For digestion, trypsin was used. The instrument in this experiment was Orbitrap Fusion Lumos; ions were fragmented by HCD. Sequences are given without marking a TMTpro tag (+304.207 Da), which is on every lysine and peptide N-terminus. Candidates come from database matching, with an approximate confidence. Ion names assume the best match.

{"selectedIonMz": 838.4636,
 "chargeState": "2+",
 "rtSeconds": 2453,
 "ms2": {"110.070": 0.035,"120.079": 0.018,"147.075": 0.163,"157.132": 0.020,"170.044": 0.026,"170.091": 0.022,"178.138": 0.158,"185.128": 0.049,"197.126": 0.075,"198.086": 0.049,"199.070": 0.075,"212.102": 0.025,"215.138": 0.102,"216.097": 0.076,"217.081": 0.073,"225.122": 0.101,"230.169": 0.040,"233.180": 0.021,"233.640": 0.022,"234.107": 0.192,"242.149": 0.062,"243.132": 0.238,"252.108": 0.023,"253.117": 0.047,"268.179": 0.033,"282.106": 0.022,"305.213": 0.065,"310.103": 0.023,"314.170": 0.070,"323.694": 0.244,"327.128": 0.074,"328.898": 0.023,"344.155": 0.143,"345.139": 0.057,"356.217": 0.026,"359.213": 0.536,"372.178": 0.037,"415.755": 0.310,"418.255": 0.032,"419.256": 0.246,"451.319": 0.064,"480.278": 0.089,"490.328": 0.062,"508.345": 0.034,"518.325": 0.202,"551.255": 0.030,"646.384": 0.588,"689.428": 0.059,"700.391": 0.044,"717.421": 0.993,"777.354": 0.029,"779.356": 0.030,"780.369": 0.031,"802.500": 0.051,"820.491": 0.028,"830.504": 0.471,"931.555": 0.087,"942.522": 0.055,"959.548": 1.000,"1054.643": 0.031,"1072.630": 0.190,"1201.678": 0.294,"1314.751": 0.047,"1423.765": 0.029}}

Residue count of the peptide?
12 residues.

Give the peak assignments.
147.075 [y1], 234.107 [y2], 419.256 [b1], 518.325 [b2], 646.384 [b3], 717.421 [b4], 830.504 [b5], 959.548 [b6], 1072.630 [b7], 1201.678 [b8], 1314.751 [b9], 216.097 [y2-H2O], 217.081 [y2-NH3], 344.155 [y3-H2O], 345.139 [y3-NH3], 700.391 [b4-NH3], 942.522 [b6-NH3], 490.328 [a2], 689.428 [a4], 931.555 [a6], 157.132 [internal AL-CO], 185.128 [internal AL], 215.138 [internal LE-CO], 225.122 [internal LE-H2O], 242.149 [internal LQ], 243.132 [internal LE], 314.170 [internal ALE], 356.217 [internal LEI], 372.178 [internal EIE], 305.213 [whole tag]

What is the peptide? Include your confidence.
{"NVQALEIELQSQ": "99%"}

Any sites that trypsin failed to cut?
None.

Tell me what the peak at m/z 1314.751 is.
You are looking at b9 at m/z 1314.751, which corresponds to the first 9 residues (NVQALEIEL), charge 1+.